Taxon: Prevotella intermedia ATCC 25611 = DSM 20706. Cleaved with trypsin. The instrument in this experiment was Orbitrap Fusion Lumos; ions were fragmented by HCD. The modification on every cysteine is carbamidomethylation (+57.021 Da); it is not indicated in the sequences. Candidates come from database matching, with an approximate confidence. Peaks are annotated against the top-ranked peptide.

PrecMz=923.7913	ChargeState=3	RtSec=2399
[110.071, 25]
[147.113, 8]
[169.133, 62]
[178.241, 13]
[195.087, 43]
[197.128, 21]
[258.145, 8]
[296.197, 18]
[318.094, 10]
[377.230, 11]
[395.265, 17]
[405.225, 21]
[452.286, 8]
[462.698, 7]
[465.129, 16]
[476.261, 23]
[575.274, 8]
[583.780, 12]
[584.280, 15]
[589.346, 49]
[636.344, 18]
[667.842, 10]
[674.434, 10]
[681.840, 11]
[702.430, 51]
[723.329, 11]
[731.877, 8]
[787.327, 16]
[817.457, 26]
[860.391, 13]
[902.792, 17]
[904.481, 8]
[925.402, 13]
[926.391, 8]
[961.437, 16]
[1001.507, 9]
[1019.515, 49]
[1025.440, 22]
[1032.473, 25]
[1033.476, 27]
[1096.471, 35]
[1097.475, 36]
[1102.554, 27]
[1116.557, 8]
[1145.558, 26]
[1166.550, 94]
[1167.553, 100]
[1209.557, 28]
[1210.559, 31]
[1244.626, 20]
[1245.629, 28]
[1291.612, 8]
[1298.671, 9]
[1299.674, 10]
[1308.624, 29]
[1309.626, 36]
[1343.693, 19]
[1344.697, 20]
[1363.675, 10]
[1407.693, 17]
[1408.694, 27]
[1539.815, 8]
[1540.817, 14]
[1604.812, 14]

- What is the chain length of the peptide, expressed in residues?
  A total of 25 residues.

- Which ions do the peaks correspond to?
  1167.553: b11 M+1 | 1166.550: b11 | 169.133: internal-PV-CO | 702.430: b7 | 1019.515: b10 | 589.346: b6 | 195.087: b2 | 1097.475: y9 M+1 | 1309.626: y11 M+1 | 1096.471: y9 | 1210.559: y10 M+1 | 1308.624: y11 | 1209.557: y10 | 1245.629: y11-CH4SO M+1 | 1033.476: y9-CH4SO M+1 | 1102.554: b11-CH4SO | 1408.694: y12 M+1 | 817.457: b8 | 1145.558: y10-CH4SO | 110.071: imm H | 1032.473: y9-CH4SO | 476.261: b5 | 1025.440: y8 | 405.225: b4 | 197.128: internal-PV | 1344.697: y12-CH4SO M+1 | 1244.626: y11-CH4SO | 1343.693: y12-CH4SO | 296.197: internal-PVV | 1407.693: y12 | 395.265: internal-PIAL | 961.437: y8-CH4SO | 465.129: internal-DSDM[Oxidation] | 787.327: y6 | 584.280: b11++ M+1 | 1540.817: y14-CH4SO M+1 | 860.391: y7-CH4SO | 583.780: b11++ | 681.840: b13++ | 723.329: y6-CH4SO | 377.230: a4 | 318.094: internal-DSD | 1299.674: b13-CH4SO M+1 | 674.434: a7 | 1001.507: b10-H2O | 1298.671: b13-CH4SO | 147.113: y1 | 1539.815: y14-CH4SO | 904.481: b9 | 258.145: y2-H2O | 462.698: y7++

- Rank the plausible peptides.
  1. HGPIALIDSDM[Oxidation]PVVVIATHNSM[Oxidation]YEK: 99%

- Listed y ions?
  y1, y6, y7, y8, y9, y10, y11 and y12.

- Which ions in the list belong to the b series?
  b2, b4, b5, b6, b7, b8, b9, b10, b11 and b13.